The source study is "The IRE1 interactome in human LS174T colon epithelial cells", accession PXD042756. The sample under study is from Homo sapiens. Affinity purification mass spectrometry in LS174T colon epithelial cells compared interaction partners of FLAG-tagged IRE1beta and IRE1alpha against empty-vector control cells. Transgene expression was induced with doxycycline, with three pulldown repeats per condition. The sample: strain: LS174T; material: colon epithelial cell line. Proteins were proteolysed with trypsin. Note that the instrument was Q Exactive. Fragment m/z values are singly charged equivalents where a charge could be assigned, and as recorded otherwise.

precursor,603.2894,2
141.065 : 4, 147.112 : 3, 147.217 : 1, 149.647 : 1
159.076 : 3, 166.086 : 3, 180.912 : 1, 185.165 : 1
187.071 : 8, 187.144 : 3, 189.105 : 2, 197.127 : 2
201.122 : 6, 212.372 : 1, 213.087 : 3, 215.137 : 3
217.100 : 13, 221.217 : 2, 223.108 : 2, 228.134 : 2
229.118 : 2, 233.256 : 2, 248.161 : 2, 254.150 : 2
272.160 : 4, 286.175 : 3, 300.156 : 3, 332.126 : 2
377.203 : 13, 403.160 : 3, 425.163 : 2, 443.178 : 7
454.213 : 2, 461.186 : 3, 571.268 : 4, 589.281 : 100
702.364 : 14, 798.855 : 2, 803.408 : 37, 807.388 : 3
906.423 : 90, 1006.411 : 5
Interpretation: ADICTLPDTEK - 99%
PTMs: none
Formula: C50H84N12O20S
Share of listed intensity explained: 88%
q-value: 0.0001
Organism: Bos taurus
Measured neutral mass: 1204.564 Da
Peptide ends: one end was not made by the enzyme
Fragment assignments: y1 at 147.11; y3 at 377.20; y5 at 589.28; y6 at 702.36; y7 at 803.41; y8 at 906.42; b2 at 187.07; b3 at 300.16; b4 at 403.16; y5-H2O at 571.27; a2 at 159.08; a3 at 272.16; int(TL-CO) at 187.14; int(IC-CO) at 189.11; int(TL-H2O) at 197.13; int(DI-CO) at 201.12; int(PD) at 213.09; int(TL) at 215.14; int(IC) at 217.10; int(DI) at 229.12; int(DIC) at 332.13; int(PDTE) at 443.18